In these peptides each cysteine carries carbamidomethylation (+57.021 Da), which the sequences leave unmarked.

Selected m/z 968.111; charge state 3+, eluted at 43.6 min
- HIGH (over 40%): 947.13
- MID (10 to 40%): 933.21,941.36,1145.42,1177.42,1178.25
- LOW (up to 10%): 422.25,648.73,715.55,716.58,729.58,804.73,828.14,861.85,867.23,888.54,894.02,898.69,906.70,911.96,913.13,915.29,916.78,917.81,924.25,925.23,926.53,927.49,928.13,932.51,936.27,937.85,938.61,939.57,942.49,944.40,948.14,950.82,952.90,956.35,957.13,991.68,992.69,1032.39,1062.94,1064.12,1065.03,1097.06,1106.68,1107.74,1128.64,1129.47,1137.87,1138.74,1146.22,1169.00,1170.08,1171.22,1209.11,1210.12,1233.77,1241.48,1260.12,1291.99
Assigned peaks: -
Shortlist: none found
Measured neutral mass: 2901.311 Da

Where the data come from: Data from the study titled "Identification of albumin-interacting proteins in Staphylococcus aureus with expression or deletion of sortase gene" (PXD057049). Species: Staphylococcus aureus. Conditions of this sample: genotype: srtA deletion; treatment: albumin bait; extract: albumin pull-down. Digest: trypsin. Spectra were acquired by CID fragmentation; the instrument was LTQ Orbitrap Elite. Low-resolution MS/MS; allow 0.5 m/z on fragment masses.